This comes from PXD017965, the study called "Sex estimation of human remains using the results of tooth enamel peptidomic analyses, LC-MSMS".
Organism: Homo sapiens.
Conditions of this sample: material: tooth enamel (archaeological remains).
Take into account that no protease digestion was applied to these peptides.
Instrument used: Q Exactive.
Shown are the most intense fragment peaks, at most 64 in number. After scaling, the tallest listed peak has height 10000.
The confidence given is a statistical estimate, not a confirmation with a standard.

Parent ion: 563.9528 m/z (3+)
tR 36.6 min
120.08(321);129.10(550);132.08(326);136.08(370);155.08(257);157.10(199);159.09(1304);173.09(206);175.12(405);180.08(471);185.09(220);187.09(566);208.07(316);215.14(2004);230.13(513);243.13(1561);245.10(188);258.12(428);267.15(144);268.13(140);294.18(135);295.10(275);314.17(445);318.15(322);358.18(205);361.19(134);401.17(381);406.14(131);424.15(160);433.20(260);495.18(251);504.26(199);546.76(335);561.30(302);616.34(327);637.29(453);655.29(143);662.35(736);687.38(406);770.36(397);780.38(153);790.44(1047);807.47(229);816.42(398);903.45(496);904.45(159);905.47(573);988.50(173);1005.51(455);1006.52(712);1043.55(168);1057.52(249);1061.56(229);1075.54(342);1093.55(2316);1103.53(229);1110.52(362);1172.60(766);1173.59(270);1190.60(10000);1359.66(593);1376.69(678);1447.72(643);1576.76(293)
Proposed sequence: LEAWPSTDKTKREE (99%)
Modified residues: none | Chemical formula: C73H116N20O26 | Precursor error: -0.2 ppm | Explained intensity: 71% | Observed mass: 1688.837 Da
What each peak is: 157.10 = PS-CO internal | 159.09 = imm(W) | 185.09 = PS internal | 215.14 = a2 | 230.13 = AW-CO internal | 243.13 = b2 | 258.12 = AW internal | 314.17 = b3 | 401.17 = PSTD internal | 433.20 = y3 | 561.30 = y4 | 662.35 = y5 | 780.38 = y13-NH3++ | 790.44 = y6 | 905.47 = y7 | 988.50 = y8-H2O | 1006.52 = y8 | 1075.54 = y9-H2O | 1093.55 = y9 | 1172.60 = y10-H2O | 1173.59 = y10-NH3 | 1190.60 = y10 | 1359.66 = y11-NH3 | 1376.69 = y11 | 1447.72 = y12 | 1576.76 = y13